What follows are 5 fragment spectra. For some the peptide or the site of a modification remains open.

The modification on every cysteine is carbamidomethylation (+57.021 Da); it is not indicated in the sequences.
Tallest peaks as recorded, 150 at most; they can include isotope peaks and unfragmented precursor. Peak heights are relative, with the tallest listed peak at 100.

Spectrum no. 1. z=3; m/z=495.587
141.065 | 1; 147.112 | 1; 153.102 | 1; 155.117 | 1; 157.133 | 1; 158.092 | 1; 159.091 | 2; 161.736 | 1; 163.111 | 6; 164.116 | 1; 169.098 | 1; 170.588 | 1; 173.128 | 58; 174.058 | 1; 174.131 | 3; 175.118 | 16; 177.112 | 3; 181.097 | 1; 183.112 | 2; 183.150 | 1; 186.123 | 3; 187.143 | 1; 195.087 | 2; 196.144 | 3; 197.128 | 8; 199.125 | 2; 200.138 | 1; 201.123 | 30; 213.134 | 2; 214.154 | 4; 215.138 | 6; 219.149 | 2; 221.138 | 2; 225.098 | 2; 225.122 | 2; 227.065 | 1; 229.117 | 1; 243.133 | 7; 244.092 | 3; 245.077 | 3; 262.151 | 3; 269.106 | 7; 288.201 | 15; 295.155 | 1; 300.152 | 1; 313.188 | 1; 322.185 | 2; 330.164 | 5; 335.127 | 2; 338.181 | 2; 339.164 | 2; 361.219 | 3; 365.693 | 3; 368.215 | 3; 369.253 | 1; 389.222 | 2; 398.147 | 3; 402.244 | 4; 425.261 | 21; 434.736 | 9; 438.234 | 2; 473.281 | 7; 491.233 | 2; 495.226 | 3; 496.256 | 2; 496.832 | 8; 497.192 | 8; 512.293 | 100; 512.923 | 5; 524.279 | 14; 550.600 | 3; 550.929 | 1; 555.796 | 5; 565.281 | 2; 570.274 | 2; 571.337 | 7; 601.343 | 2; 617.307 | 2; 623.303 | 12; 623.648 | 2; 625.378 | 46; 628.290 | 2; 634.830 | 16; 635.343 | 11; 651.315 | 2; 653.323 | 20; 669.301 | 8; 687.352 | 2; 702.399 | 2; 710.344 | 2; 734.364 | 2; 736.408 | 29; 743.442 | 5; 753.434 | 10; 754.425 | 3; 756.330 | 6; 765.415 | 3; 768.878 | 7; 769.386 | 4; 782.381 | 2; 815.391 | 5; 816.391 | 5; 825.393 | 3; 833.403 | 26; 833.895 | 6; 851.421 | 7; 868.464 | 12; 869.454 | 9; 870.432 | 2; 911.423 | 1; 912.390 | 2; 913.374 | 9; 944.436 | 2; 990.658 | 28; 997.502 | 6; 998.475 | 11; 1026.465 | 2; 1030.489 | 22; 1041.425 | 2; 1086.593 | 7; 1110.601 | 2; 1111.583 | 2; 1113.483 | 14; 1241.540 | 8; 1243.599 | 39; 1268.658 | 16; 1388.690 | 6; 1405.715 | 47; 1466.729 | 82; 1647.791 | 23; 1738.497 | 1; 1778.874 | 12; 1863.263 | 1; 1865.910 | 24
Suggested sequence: QINVGNALEYVSR + a sodium ion in place of a proton (+21.982 Da) (site open)
Confidence: likely, 75%
Observed mass: 1483.739 Da
Interpreted peaks:
y1 175.12
y2 262.15
y3 361.22
y4 524.28
y9 1030.49
y10^2 565.28
y11 1243.60
y1-NH3 158.09
b2-NH3 225.12
b3-H2O 338.18
b3-NH3 339.16
b4-NH3 438.23
b9-NH3 944.44
a2 214.15

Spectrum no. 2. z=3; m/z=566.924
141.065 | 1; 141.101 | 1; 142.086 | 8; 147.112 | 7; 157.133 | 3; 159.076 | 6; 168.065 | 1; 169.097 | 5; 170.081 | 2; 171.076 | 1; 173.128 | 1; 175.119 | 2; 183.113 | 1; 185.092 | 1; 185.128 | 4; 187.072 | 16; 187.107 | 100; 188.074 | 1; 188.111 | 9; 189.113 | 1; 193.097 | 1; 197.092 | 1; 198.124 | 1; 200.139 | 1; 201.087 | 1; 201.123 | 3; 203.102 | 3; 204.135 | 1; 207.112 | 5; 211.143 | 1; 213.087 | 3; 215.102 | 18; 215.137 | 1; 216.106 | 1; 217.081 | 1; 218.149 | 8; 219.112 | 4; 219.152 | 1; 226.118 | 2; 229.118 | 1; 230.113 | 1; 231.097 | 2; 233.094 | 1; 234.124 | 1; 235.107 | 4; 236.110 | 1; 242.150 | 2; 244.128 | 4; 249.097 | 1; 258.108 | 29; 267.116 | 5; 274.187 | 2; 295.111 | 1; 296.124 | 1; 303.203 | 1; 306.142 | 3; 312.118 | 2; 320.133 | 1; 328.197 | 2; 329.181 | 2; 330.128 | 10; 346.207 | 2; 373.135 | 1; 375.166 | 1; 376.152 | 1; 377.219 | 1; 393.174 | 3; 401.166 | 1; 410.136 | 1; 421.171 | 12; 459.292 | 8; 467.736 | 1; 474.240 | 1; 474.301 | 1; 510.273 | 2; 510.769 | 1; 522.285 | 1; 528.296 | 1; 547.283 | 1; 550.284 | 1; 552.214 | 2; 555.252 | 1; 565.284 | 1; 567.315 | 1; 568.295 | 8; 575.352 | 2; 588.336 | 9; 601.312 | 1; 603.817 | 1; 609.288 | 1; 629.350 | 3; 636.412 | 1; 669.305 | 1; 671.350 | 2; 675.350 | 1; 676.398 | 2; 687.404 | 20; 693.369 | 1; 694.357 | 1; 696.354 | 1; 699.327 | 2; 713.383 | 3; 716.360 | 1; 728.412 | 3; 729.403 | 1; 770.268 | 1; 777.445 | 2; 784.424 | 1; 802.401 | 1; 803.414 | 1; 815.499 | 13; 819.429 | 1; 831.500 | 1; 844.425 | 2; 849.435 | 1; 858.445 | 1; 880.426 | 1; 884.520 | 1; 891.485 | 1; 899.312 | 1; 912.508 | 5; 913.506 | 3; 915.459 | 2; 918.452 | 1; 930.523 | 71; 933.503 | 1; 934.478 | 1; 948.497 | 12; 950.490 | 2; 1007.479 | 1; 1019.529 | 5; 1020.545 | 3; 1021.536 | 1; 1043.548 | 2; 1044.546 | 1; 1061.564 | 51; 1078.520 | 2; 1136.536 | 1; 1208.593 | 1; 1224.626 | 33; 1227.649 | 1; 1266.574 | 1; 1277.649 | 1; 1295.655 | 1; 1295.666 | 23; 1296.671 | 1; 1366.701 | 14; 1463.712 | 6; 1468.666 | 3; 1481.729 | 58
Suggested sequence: none found
Observed mass: 1697.750 Da

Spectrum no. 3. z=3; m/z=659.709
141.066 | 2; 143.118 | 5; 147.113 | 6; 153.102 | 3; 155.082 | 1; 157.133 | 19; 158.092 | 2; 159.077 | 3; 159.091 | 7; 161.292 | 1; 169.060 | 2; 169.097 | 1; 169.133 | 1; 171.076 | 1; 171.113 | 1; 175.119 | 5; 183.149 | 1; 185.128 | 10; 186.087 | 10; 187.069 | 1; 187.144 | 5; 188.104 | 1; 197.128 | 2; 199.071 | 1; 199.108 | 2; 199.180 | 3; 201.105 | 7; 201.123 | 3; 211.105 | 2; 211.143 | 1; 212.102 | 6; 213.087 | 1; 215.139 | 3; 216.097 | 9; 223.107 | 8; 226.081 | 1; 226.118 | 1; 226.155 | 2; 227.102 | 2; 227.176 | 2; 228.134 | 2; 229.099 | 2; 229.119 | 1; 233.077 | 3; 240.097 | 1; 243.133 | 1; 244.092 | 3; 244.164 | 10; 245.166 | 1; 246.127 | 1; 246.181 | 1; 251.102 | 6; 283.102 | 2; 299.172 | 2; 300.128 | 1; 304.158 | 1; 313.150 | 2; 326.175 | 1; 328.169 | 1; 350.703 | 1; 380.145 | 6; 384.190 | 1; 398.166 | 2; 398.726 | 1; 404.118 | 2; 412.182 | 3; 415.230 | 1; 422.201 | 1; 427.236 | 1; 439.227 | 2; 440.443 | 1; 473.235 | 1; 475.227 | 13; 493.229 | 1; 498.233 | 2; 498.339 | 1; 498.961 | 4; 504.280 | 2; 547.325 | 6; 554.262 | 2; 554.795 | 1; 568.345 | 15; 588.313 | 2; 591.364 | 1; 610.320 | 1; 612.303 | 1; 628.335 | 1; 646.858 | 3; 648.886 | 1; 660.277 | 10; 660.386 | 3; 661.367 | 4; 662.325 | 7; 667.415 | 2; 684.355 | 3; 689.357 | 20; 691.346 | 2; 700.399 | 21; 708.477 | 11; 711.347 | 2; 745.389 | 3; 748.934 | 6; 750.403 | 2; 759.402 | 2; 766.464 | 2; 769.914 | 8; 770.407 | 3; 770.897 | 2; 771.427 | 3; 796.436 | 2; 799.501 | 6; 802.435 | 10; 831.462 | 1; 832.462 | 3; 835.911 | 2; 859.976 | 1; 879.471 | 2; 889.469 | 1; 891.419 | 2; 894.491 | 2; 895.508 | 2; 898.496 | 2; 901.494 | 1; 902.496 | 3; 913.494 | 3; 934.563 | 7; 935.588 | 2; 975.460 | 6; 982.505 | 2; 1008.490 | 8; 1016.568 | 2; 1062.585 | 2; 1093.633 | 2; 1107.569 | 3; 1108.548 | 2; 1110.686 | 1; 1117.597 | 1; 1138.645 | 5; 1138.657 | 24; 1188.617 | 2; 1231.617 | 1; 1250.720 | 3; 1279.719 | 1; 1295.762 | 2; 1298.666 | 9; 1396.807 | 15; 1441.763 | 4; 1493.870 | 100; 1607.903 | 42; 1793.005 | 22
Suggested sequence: unidentified
Observed mass: 1976.105 Da

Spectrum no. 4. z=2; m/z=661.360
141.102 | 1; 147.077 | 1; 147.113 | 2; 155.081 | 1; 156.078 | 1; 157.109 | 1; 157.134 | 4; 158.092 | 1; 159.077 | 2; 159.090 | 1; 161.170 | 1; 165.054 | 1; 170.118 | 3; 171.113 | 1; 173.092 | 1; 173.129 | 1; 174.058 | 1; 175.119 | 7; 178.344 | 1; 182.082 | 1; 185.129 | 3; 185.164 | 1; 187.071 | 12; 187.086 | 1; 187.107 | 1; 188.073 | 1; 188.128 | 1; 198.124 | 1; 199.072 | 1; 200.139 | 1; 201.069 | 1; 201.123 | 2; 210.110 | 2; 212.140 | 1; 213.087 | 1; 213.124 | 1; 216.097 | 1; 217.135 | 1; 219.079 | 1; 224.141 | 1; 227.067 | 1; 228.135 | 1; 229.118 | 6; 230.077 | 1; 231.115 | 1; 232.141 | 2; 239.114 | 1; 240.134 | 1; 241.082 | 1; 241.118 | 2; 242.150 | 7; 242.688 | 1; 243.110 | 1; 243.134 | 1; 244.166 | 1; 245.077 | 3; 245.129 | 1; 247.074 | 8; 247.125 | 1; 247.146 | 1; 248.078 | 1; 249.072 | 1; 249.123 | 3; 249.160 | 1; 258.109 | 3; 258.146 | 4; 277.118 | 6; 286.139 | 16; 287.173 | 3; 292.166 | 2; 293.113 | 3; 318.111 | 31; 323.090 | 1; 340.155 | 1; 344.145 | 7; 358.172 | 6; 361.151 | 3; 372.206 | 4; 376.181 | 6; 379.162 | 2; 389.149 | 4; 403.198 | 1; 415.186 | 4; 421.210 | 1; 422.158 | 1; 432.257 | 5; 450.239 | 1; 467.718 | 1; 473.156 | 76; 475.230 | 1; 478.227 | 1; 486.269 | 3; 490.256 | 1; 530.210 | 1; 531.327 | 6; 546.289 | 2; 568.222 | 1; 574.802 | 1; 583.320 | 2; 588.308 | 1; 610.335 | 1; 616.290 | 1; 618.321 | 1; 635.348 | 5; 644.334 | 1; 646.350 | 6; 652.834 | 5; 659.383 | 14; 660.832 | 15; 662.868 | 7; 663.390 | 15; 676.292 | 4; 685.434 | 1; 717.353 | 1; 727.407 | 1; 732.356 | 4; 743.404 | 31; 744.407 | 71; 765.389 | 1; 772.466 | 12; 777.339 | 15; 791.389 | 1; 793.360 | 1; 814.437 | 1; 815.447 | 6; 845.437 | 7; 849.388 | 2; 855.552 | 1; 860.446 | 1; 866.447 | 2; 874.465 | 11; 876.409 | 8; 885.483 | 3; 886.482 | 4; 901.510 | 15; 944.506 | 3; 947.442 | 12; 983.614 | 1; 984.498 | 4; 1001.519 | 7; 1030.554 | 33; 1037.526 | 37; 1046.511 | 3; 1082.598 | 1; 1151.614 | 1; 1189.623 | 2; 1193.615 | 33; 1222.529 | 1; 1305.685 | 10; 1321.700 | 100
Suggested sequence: KYEELQVTVGR
Confidence: confident, 99%
PTMs: none | Observed mass: 1320.705 Da | Cleavage: one end was not made by the enzyme
Interpreted peaks:
y1 175.12
y2 232.14
y4 432.26
y5 531.33
y6 659.38
y7 772.47
y8 901.51
y9 1030.55
y10 1193.62
b2 292.17
b3 421.21
b6 791.39
y1-H2O 157.11
y1-NH3 158.09
y10-H2O^2 588.31
b3-H2O 403.20

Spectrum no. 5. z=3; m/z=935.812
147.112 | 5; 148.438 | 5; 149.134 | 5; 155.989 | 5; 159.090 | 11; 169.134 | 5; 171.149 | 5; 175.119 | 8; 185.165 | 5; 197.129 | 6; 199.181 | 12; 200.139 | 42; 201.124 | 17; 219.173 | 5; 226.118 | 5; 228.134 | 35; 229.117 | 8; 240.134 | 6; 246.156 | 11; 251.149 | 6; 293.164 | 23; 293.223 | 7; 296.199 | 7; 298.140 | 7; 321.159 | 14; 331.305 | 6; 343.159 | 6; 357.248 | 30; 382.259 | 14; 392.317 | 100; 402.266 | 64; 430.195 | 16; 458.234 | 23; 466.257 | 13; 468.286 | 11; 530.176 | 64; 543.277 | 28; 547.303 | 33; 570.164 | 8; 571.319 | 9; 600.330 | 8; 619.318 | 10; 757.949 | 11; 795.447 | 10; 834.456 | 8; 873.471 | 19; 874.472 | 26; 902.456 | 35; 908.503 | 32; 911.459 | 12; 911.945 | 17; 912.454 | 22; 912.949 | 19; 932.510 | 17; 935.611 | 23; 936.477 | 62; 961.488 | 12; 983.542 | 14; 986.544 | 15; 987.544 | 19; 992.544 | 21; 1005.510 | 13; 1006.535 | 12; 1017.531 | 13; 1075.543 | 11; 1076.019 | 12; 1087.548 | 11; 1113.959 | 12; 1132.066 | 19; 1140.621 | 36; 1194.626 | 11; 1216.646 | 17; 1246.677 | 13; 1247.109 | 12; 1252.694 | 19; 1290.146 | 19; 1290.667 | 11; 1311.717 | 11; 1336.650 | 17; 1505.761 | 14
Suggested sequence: NLSDLIDLVPSLCEDLLSSVDQPLK plus a sodium ion in place of a proton (+21.982 Da), site not determined
Confidence: possible, 40%
Observed mass: 2804.414 Da
Interpreted peaks:
y1 147.11
y3 357.25
y5 600.33
y8 873.47
y9 986.54
y16^2 911.95
y17^2 961.49
y19^2 1075.54
y20^2 1132.07
b2 228.13
b4 430.20
b5 543.28
b9 983.54
y4-NH3 468.29
b3-NH3 298.14
a2 200.14
int(VDQ) 343.16
y16^2 M+1 912.45
y16^2 M+2 912.95

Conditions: The sample was sourced from Homo sapiens. Proteins were cut into peptides with trypsin. Instrument of acquisition: Q Exactive.